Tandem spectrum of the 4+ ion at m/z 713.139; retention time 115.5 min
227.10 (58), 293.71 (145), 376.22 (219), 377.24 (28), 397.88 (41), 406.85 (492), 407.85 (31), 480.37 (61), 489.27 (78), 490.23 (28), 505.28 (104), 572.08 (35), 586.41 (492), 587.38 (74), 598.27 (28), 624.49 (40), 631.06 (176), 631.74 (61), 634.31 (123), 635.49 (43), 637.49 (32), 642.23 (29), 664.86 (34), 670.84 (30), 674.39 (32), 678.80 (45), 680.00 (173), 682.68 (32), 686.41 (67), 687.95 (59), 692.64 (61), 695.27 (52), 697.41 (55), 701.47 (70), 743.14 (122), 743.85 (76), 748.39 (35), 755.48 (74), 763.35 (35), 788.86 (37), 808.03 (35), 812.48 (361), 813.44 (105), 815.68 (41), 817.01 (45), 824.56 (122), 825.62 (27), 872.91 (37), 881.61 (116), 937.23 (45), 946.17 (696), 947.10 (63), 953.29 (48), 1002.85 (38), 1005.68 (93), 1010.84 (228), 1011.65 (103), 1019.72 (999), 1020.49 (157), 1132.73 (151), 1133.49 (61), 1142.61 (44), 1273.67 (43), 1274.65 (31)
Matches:
1. NALK(+229.16)QETEVELYNEFPEPIK(+229.16) [near certain, 99%]
Mods: a TMT 6/10/11-plex tag on K4 and a TMT 6/10/11-plex tag on K20; Explained intensity: 64%; Cleavages seen: 9 of 19; Protein match: Ras-related protein Rab-7a (RAB7A, P51149); Location: 172-191
Fragment annotation:
227.10 58 ?
293.71 145 y3^2+
376.22 219 y1
377.24 28 y1 M+1
397.88 41 ?
406.85 492 y5^2+
407.85 31 ?
480.37 61 y6^2+
489.27 78 y2
490.23 28 y2 M+1
505.28 104 ?
572.08 35 ?
586.41 492 y3
587.38 74 y3 M+1
598.27 28 ?
624.49 40 ?
631.06 176 ?
631.74 61 ?
634.31 123 ?
635.49 43 ?
637.49 32 ?
642.23 29 ?
664.86 34 ?
670.84 30 ?
674.39 32 ?
678.80 45 ?
680.00 173 ?
682.68 32 ?
686.41 67 b10^2+
687.95 59 ?
692.64 61 ?
695.27 52 ?
697.41 55 y4-H2O
701.47 70 ?
743.14 122 b11^2+
743.85 76 ?
748.39 35 ?
755.48 74 ?
763.35 35 ?
788.86 37 ?
808.03 35 ?
812.48 361 y5
813.44 105 y5 M+1
815.68 41 ?
817.01 45 ?
824.56 122 b12^2+
825.62 27 ?
872.91 37 ?
881.61 116 b13^2+
937.23 45 ?
946.17 696 b14^2+
947.10 63 ?
953.29 48 ?
1002.85 38 ?
1005.68 93 ?
1010.84 228 b15-H2O^2+ or b15-NH3^2+
1011.65 103 ?
1019.72 999 b15^2+
1020.49 157 ?
1132.73 151 b17^2+
1133.49 61 ?
1142.61 44 ?
1273.67 43 ?
1274.65 31 ?

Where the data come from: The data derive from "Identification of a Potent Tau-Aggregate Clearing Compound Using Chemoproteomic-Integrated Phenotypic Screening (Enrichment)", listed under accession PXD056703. Organism(s): Homo sapiens. The sample: strain: SH-SY5Y; material: cell lysate; extract: streptavidin enrichment of probe-labelled proteins. Digestion: trypsin. For these measurements the instrument was Orbitrap Fusion Lumos and fragmentation was done by CID. Fragments were measured at unit resolution, so match them within 0.5 m/z.